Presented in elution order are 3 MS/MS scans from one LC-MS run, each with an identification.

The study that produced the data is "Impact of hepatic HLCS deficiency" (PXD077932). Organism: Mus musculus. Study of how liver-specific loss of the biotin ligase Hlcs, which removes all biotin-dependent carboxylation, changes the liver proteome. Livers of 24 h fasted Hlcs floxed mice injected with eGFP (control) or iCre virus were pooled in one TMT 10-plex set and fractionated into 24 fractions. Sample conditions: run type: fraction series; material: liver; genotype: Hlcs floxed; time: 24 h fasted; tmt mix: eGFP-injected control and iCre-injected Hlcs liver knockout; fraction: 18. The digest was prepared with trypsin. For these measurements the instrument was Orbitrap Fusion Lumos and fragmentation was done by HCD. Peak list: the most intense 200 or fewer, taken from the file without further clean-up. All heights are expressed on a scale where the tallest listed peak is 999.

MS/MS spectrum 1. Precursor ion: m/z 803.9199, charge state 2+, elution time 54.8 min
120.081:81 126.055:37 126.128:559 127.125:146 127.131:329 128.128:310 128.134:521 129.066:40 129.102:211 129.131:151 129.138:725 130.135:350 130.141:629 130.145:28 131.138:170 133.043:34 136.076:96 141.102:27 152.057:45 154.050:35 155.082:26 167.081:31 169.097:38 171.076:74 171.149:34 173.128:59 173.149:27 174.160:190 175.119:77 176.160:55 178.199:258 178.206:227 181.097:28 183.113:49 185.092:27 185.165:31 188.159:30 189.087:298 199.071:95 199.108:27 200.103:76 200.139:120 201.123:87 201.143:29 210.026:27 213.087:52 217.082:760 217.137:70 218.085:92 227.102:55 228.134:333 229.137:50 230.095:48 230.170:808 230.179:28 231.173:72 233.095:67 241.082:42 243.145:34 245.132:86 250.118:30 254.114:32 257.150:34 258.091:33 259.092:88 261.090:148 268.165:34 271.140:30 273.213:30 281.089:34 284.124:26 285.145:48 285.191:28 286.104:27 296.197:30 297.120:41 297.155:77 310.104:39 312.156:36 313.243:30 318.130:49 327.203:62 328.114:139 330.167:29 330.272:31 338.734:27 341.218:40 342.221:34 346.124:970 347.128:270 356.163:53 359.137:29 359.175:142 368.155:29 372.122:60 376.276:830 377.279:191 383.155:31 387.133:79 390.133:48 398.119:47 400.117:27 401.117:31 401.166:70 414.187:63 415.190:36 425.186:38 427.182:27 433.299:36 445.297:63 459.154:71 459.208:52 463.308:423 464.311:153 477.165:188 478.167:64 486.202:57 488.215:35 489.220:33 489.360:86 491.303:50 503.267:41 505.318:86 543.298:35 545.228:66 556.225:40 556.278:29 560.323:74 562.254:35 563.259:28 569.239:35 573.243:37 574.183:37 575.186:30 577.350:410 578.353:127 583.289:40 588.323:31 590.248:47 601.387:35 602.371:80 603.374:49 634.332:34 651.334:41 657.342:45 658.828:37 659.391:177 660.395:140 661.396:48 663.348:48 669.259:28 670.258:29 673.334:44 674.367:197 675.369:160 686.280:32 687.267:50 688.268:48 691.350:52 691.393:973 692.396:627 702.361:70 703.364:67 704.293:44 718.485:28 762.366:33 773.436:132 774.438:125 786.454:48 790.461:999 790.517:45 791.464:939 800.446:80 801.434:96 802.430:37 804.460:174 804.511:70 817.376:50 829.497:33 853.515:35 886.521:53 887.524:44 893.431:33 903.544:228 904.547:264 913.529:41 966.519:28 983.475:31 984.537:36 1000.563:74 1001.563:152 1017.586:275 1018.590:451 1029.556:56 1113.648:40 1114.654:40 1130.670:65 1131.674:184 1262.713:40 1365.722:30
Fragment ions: 126.128 [reporter] | 127.125 [reporter] | 127.131 [reporter] | 128.128 [reporter] | 128.134 [reporter] | 129.131 [reporter] | 129.138 [reporter] | 130.135 [reporter] | 130.141 [reporter] | 130.145 [reporter] | 131.138 [reporter] | 189.087 [a2+] | 199.071 [b2-H2O+] | 200.139 [LN-CO internal] | 201.143 [LN-CO internal M+1] | 217.082 [b2+] | 217.137 [ML-CO internal] | 218.085 [b2+ M+1] | 228.134 [LN internal] | 229.137 [LN internal M+1] | 230.170 [tag ion] | 231.173 [tag ion M+1] | 233.095 [EM-CO internal] | 241.082 [EE-H2O internal] | 245.132 [ML internal] | 259.092 [EE internal] | 261.090 [EM internal] | 318.130 [a3+] | 327.203 [NIV internal] | 328.114 [b3-H2O+] | 341.218 [LNI internal] | 346.124 [b3+] | 347.128 [b3+ M+1] | 359.175 [MLN internal] | 372.122 [EEM-H2O internal] | 376.276 [y1+] | 377.279 [y1+ M+1] | 390.133 [EEM internal] | 445.297 [y2-H2O+] | 459.154 [b4-H2O+] | 463.308 [y2+] | 464.311 [y2+ M+1] | 477.165 [b4+] | 478.167 [b4+ M+1] | 488.215 [EMLN internal] | 560.323 [y3-NH3+] | 562.254 [a5+] | 577.350 [y3+] | 578.353 [y3+ M+1] | 590.248 [b5+] | 674.367 [y4-NH3+] | 675.369 [y4-NH3+ M+1] | 686.280 [b6-H2O+] | 687.267 [b6-NH3+] | 691.393 [y4+] | 692.396 [y4+ M+1] | 704.293 [b6+] | 773.436 [y5-NH3+] | 774.438 [y5-NH3+ M+1] | 790.461 [y5+] | 791.464 [y5+ M+1] | 817.376 [b7+] | 886.521 [y6-NH3+] | 887.524 [y6-NH3+ M+1] | 903.544 [y6+] | 1000.563 [y7-NH3+] | 1017.586 [y7+] | 1113.648 [y8-NH3+] | 1114.654 [y8-NH3+ M+1] | 1130.670 [y8+]
Candidate sequences:
1) SEEMLNIVNNSK[+229.1629]: very strong, 99%

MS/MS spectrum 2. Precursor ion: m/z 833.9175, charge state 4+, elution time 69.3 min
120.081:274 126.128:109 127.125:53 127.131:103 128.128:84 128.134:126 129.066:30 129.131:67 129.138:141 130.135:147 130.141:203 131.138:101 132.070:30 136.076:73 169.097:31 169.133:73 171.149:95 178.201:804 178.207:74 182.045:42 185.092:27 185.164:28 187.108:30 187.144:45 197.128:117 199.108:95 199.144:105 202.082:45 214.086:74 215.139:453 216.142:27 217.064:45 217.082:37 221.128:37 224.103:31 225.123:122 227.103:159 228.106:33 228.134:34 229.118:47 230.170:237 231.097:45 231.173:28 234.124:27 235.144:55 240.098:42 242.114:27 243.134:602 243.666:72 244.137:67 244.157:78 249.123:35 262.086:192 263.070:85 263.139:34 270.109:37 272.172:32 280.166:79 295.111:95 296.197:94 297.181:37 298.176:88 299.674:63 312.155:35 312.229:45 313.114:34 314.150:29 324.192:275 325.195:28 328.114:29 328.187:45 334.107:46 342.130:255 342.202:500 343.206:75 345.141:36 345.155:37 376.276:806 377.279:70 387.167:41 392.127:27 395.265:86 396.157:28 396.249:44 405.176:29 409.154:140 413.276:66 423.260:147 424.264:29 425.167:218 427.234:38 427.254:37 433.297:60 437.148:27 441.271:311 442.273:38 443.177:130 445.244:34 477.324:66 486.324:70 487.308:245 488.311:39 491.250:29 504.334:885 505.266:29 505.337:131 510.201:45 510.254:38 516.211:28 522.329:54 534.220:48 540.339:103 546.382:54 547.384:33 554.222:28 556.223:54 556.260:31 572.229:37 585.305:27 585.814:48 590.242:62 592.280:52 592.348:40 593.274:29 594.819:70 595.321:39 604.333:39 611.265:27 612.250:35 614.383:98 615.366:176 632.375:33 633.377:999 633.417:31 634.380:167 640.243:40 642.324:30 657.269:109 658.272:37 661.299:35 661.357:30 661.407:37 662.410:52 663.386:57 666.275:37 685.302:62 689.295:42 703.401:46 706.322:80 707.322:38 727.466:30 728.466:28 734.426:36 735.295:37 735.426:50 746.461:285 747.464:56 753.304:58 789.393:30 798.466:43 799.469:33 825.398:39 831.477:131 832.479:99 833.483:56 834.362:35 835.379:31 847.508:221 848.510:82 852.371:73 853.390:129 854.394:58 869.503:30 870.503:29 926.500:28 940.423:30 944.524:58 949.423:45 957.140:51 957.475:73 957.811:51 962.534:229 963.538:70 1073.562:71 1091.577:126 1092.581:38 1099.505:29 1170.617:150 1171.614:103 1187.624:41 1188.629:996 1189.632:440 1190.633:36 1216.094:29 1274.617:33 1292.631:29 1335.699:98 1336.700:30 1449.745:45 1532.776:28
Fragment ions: 120.081 [immonium F] | 126.128 [reporter] | 127.125 [reporter] | 127.131 [reporter] | 128.128 [reporter] | 128.134 [reporter] | 129.131 [reporter] | 129.138 [reporter] | 130.135 [reporter] | 130.141 [reporter] | 131.138 [reporter] | 136.076 [immonium Y] | 169.133 [PV-CO internal] | 171.149 [VV-CO internal] | 185.092 [SP internal] | 197.128 [PV internal] | 199.108 [PE-CO internal] | 199.144 [VV internal] | 202.082 [NS internal] | 215.139 [a2+] | 216.142 [a2+ M+1] | 217.082 [DT internal] | 221.128 [TF-CO internal] | 225.123 [b2-H2O+] | 227.103 [PE internal] | 228.106 [PE internal M+1] | 230.170 [tag ion] | 231.097 [TE internal] | 231.173 [tag ion M+1] | 235.144 [VY-CO internal] | 243.134 [b2+] | 244.137 [b2+ M+1] | 244.157 [y2-NH3++] | 249.123 [TF internal] | 262.086 [M[+15.9949]N internal] | 263.139 [VY internal] | 280.166 [PVT-H2O internal] | 295.111 [FM[+15.9949] internal] | 298.176 [PVT internal] | 312.229 [LVV internal] | 324.192 [b3-H2O+] | 325.195 [b3-H2O+ M+1] | 342.130 [PED internal] | 342.202 [b3+] | 343.206 [b3+ M+1] | 345.141 [TEN internal] | 376.276 [y1+] | 377.279 [y1+ M+1] | 396.157 [TFM[+15.9949] internal] | 409.154 [FM[+15.9949]N internal] | 413.276 [a4+] | 423.260 [b4-H2O+] | 424.264 [b4-H2O+ M+1] | 441.271 [b4+] | 442.273 [b4+ M+1] | 443.177 [PEDT internal] | 445.244 [PVTF internal] | 486.324 [y2-H2O+] | 487.308 [y2-NH3+] | 488.311 [y2-NH3+ M+1] | 504.334 [y2+] | 505.337 [y2+ M+1] | 510.201 [TFM[+15.9949]N internal] | 522.329 [b5-H2O+] | 540.339 [b5+] | 556.223 [FM[+15.9949]NF internal] | 556.260 [PEDTL internal] | 585.814 [y8-H2O++] | 592.280 [PVTFM[+15.9949] internal] | 594.819 [y8++] | 595.321 [y8++ M+1] | 615.366 [y3-H2O+] | 633.377 [y3+] | 634.380 [y3+ M+1] | 685.302 [PEDTLE internal] | 703.401 [b6+] | 706.322 [PVTFM[+15.9949]N internal] | 707.322 [PVTFM[+15.9949]N internal M+1] | 746.461 [y4+] | 747.464 [y4+ M+1] | 847.508 [y5+] | 848.510 [y5+ M+1] | 1170.617 [y8-H2O+] | 1171.614 [y8-H2O+ M+1] | 1188.629 [y8+] | 1189.632 [y8+ M+1] | 1190.633 [y8+ M+2] | 1274.617 [b12-H2O+] | 1292.631 [b12+] | 1335.699 [y9+] | 1336.700 [y9+ M+1] | 1449.745 [y10+] | 1532.776 [y11-CH4SO+]
Candidate sequences:
1) ELVVVYGTTENSPVTFM[+15.9949]NFPEDTLEQK[+229.1629]: strong, 95%

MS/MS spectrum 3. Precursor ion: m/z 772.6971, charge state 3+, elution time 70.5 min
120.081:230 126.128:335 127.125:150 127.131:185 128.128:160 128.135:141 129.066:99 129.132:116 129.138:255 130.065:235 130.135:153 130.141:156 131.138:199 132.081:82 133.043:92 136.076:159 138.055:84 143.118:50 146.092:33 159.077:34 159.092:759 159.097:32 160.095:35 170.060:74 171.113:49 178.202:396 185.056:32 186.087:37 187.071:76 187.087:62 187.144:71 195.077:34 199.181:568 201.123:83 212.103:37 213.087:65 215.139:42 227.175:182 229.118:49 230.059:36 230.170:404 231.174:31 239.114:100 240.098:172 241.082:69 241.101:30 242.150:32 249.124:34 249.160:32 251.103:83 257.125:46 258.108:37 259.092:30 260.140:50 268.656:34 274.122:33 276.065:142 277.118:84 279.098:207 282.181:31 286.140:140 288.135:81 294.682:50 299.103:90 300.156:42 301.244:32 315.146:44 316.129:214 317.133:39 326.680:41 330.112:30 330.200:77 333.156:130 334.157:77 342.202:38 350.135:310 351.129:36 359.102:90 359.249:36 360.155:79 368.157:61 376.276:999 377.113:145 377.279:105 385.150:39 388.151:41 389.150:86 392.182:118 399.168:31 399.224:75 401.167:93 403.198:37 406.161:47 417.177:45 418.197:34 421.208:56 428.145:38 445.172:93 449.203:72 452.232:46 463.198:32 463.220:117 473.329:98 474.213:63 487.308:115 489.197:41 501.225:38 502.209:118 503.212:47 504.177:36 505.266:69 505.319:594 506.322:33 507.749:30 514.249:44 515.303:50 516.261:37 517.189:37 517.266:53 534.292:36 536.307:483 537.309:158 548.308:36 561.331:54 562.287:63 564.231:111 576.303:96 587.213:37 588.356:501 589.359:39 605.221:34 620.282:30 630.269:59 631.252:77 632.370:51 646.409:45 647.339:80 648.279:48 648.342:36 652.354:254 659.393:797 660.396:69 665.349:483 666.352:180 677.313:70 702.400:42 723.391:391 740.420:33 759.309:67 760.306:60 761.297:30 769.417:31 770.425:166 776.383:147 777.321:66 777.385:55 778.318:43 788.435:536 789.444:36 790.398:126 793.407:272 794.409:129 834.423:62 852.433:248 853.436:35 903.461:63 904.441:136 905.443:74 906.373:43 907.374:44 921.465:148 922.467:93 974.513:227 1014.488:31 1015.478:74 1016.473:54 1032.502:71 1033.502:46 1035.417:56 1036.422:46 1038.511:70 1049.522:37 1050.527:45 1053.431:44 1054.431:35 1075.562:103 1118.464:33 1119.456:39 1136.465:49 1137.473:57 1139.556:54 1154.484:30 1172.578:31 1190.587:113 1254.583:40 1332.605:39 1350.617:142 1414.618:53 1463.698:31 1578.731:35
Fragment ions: 120.081 [immonium F] | 126.128 [reporter] | 127.125 [reporter] | 127.131 [reporter] | 128.128 [reporter] | 128.135 [reporter] | 129.132 [reporter] | 129.138 [reporter] | 130.135 [reporter] | 130.141 [reporter] | 131.138 [reporter] | 133.043 [immonium C(cam)] | 159.092 [immonium W] | 160.095 [immonium W M+1] | 186.087 [b2+] | 230.170 [tag ion] | 231.174 [tag ion M+1] | 268.656 [y2++] | 315.146 [b3-H2O+] | 316.129 [b3-NH3+] | 317.133 [b3-NH3+ M+1] | 333.156 [b3+] | 359.249 [y1-NH3+] | 376.276 [y1+] | 377.279 [y1+ M+1] | 388.151 [EEF-H2O internal] | 406.161 [EEF internal] | 445.172 [WEE internal] | 452.232 [y5-H2O++] | 463.198 [FWE internal] | 501.225 [b4-H2O+] | 502.209 [b4-NH3+] | 503.212 [b4-NH3+ M+1] | 516.261 [y6-H2O++] | 536.307 [y2+] | 537.309 [y2+ M+1] | 620.282 [a5+] | 630.269 [b5-H2O+] | 631.252 [b5-NH3+] | 647.339 [y3-H2O+] | 648.279 [b5+] | 648.342 [y3-H2O+ M+1] | 665.349 [y3+] | 666.352 [y3+ M+1] | 759.309 [b6-H2O+] | 760.306 [b6-H2O+ M+1] | 776.383 [y4-NH3+] | 777.321 [b6+] | 777.385 [y4-NH3+ M+1] | 778.318 [b6+ M+1] | 793.407 [y4+] | 794.409 [y4+ M+1] | 903.461 [y5-H2O+] | 904.441 [y5-NH3+] | 905.443 [y5-NH3+ M+1] | 906.373 [b7-H2O+] | 907.374 [b7-H2O+ M+1] | 921.465 [y5+] | 922.467 [y5+ M+1] | 1032.502 [y6-NH3+] | 1033.502 [y6-NH3+ M+1] | 1035.417 [b8-H2O+] | 1036.422 [b8-H2O+ M+1] | 1049.522 [y6+] | 1050.527 [y6+ M+1] | 1053.431 [b8+] | 1054.431 [b8+ M+1] | 1136.465 [b9-H2O+] | 1137.473 [b9-H2O+ M+1] | 1154.484 [b9+]
Candidate sequences:
1) QGFWEEFETLQQQEC[+57.0215]K[+229.1629]: very strong, 99%